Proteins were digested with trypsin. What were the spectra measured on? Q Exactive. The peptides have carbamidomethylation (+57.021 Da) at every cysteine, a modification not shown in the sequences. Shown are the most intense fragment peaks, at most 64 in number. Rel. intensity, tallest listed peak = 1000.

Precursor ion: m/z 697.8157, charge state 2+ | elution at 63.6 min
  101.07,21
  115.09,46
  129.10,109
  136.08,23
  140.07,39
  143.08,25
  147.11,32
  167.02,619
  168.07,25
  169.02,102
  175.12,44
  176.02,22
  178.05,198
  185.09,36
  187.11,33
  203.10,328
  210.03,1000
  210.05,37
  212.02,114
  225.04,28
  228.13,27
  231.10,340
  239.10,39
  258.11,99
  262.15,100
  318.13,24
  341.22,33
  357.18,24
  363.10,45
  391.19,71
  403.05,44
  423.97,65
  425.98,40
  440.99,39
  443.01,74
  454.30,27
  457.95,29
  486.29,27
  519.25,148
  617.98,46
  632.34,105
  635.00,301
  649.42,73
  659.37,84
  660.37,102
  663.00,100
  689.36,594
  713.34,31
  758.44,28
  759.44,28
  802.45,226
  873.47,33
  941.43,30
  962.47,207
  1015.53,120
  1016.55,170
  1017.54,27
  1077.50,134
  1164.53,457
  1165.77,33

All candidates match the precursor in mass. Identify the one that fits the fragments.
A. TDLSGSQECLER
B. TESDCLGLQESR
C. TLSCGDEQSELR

B: TESDCLGLQESR. Matched b and y ions stand at 1 for A, 12 for B and 2 for C.

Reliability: 99%
What each peak is: {"101.07": "immonium Q", "175.12": "y1", "203.10": "a2", "231.10": "b2", "262.15": "y2", "318.13": "b3", "363.10": "int. SDC", "391.19": "y3", "519.25": "y4", "632.34": "y5", "689.36": "y6", "802.45": "y7", "962.47": "y8", "1077.50": "y9", "1164.53": "y10"}